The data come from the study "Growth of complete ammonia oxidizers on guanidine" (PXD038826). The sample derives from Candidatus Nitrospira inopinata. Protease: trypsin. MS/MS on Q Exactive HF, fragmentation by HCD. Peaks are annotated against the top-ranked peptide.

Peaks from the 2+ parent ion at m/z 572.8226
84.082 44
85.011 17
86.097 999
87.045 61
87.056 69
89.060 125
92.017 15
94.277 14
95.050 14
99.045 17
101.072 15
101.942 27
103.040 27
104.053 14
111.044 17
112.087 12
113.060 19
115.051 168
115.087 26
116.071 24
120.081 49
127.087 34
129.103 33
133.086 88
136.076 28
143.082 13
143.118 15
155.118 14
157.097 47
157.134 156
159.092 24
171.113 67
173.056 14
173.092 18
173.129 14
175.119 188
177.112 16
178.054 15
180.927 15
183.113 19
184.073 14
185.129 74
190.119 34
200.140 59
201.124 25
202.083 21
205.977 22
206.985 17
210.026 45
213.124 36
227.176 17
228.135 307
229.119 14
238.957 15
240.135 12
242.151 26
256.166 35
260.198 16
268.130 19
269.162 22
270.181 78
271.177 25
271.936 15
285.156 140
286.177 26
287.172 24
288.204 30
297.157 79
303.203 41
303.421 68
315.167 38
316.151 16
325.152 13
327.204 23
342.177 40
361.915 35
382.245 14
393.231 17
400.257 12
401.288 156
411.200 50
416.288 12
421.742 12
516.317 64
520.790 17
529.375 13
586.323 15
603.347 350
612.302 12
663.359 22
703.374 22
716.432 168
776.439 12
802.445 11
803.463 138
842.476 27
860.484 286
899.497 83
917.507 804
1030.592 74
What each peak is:
* 175.119 = y1
* 288.204 = y2
* 401.288 = y3
* 516.317 = y4
* 603.347 = y5
* 716.432 = y6
* 803.463 = y7
* 860.484 = y8
* 917.507 = y9
* 1030.592 = y10
* 115.051 = b1
* 228.135 = b2
* 285.156 = b3
* 342.177 = b4
* 271.177 = y2-NH3
* 586.323 = y5-NH3
* 393.231 = y7-H2O++
* 842.476 = y8-H2O
* 421.742 = y8-H2O++
* 899.497 = y9-H2O
* 411.200 = b5-H2O
* 87.056 = a1
* 200.140 = a2
* 143.118 = int LG-CO
* 171.113 = int LG
* 173.129 = int SI-CO
* 183.113 = int SI-H2O
* 184.073 = int GGS-H2O
* 201.124 = int SI
* 202.083 = int GGS
* 227.176 = int LL
* 229.119 = int DL
* 315.167 = int LGGS
* 316.151 = int ISD
* 86.097 = imm L/I
* 112.087 = imm R-NH3
Assignment: (carb)-ALGGSISDLLR (prob. 0.85); other (prob. 0.15)
Molecular formula: C48H85N15O17
Calculated mass: 1143.6248 Da
Precursor error: +5.1 ppm
Source protein: Probable cytosol aminopeptidase (pepA, A0A0S4KS88)
Position in protein: 42-52
Measured neutral mass: 1143.631 Da
Stretches of unproven order: none